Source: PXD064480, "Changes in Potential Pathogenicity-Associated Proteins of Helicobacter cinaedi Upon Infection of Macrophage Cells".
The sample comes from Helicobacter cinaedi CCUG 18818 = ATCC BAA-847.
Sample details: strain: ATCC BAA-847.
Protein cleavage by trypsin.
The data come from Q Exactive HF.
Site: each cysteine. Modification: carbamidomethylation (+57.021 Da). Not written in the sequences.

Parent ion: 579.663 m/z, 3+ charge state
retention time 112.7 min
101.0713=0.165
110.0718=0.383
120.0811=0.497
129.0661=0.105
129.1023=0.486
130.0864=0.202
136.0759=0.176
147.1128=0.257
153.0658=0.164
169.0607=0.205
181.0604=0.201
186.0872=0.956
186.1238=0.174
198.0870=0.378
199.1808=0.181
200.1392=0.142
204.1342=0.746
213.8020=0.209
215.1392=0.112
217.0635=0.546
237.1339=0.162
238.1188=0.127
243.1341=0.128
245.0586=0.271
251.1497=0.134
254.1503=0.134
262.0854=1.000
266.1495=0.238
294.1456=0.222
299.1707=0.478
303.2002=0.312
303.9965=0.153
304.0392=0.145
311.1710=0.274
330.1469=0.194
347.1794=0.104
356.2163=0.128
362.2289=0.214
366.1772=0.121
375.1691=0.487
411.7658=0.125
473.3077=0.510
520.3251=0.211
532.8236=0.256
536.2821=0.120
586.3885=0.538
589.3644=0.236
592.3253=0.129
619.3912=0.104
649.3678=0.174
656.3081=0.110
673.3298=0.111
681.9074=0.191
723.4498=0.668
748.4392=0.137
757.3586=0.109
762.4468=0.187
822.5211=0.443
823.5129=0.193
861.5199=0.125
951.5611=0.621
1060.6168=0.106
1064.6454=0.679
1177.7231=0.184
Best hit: M(+15.99)NIGQILEVHLGLVGK
Match probability: 99%
Other candidates: none
Protein match: Multifunctional fusion protein (rpoB, A0ABN0B7Z4); Position in protein: 1136-1151; Species: Helicobacter cinaedi; Order not fixed by the main ion series: M1-N2, G4-Q5, G12-L13
Peak labels:
ion	m/z
y1	147.1128
y2	204.1342
y3	303.2002
y5	473.3077
y6	586.3885
y7	723.4498
y7^2	362.2289
y8	822.5211
y8^2	411.7658
y9	951.5611
y10	1064.6454
y10^2	532.8236
y11	1177.7231
y11^2	589.3644
y13^2	681.9074
b2	262.0854
b3	375.1691
b6	673.3298
y1-H2O	129.1023
y1-NH3	130.0864
y2-H2O	186.1238
b2-CH4SO	198.0870
b2-NH3	245.0586
b3-CH4SO	311.1710
b6-NH3	656.3081
int GQ	186.0872
int LE-CO	215.1392
int VH	237.1339
int LE	243.1341
int HL	251.1497
int IGQ	299.1707
int ILE	356.2163
int EVH	366.1772
immonium Q	101.0713
immonium H	110.0718